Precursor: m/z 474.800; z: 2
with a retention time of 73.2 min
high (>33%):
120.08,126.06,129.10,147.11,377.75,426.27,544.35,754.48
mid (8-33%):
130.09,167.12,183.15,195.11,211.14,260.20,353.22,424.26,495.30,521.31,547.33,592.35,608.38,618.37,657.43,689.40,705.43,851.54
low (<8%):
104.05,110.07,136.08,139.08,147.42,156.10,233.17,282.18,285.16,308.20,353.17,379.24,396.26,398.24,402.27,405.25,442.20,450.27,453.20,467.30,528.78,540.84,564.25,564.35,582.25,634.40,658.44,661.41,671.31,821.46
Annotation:
y1-H2O 129.10
y1-NH3 130.09
y1 147.11
a2 167.12
internal-PI-CO 183.15
b2 195.11
internal-PI 211.14
y2 260.20
internal-PIA 282.18
internal-AAAA 285.16
internal-PPI 308.20
internal-PIAA 353.22
y8^2+ 377.75
internal-PPIA 379.24
y4 402.27
b4 405.25
internal-PIAAA 424.26
y9^2+ 426.27
internal-PPIAA 450.27
internal-PIAAAA 495.30
internal-PPIAAA 521.31
y6 544.35
b6 547.33
b7 618.37
y7 657.43
b8 689.40
y8 754.48
y9 851.54
Proposed peptide: PPPIAAAAIK (confidence 0.99)
PTMs: none
Monoisotopic mass: 947.5804 Da
Explained intensity: 72%
Bonds covered: 8 of 9
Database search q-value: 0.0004
Species: Saccharomyces cerevisiae
Precursor neutral mass: 947.585 Da

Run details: The sample comes from Saccharomyces cerevisiae. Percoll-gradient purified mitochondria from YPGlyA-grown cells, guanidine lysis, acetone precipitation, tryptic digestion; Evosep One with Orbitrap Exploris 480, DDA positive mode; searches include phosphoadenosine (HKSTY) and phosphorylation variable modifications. Sample details: material: mitochondria; genotype: wild type; method: Orbitrap Exploris 480, DDA positive mode. Peptides were produced with trypsin as the protease. Fragmentation: HCD.